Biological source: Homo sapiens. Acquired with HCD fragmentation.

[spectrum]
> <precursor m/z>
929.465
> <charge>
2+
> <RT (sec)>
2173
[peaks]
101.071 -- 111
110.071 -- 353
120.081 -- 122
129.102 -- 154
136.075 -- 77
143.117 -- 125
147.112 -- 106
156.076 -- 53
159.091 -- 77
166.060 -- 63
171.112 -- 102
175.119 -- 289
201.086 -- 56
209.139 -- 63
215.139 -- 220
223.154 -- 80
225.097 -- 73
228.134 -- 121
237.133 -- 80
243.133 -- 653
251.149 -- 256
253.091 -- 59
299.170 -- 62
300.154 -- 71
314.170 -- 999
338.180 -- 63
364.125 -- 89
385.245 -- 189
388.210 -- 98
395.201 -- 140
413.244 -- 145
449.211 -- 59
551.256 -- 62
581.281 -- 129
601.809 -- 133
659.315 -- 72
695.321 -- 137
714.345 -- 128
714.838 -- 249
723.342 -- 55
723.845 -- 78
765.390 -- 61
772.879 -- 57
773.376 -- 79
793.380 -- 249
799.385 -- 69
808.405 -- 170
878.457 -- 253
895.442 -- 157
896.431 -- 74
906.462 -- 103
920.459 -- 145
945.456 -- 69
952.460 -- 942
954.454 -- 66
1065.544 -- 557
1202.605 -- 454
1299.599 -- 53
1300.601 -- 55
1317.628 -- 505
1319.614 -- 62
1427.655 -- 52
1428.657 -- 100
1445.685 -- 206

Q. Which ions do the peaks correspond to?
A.
m/z 175.119: y1
m/z 338.180: y2
m/z 395.201: y3
m/z 581.281: y4
m/z 695.321: y5
m/z 808.405: y6
m/z 895.442: y7
m/z 952.460: y8
m/z 1065.544: y9
m/z 1202.605: y10
m/z 601.809: y10 2+
m/z 1317.628: y11
m/z 659.315: y11 2+
m/z 1445.685: y12
m/z 723.342: y12 2+
m/z 772.879: y13 2+
m/z 243.133: b2
m/z 314.170: b3
m/z 413.244: b4
m/z 793.380: b7
m/z 906.462: b8
m/z 1300.601: y11-NH3
m/z 1428.657: y12-NH3
m/z 714.345: y12-H2O 2+
m/z 714.838: y12-NH3 2+
m/z 799.385: y14-H2O 2+
m/z 723.845: b13-NH3 2+
m/z 215.139: a2
m/z 385.245: a4
m/z 765.390: a7
m/z 920.459: precursor-H2O 2+
m/z 143.117: int AV-CO
m/z 171.112: int AV
m/z 201.086: int EA
m/z 223.154: int HI-CO
m/z 225.097: int N[+0.9840]H-CO
m/z 228.134: int VQ
m/z 251.149: int HI
m/z 253.091: int N[+0.9840]H
m/z 299.170: int AVQ
m/z 300.154: int EAV
m/z 101.071: Imm-Q
m/z 110.071: Imm-H
m/z 136.075: Imm-Y
m/z 159.091: Imm-W
m/z 773.376: y13 2+ isotope

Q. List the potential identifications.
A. IEAVQN[+0.9840]HIGSLNWGYR - 99%

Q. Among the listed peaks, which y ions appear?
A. y1, y2, y3, y4, y5, y6, y7, y8, y9, y10, y11, y12 and y13.

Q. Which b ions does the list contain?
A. b2, b3, b4, b7 and b8.

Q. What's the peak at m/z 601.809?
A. The peak at m/z 601.809 is y10 2+: the last 10 residues (HIGSLNWGYR), charge 2+.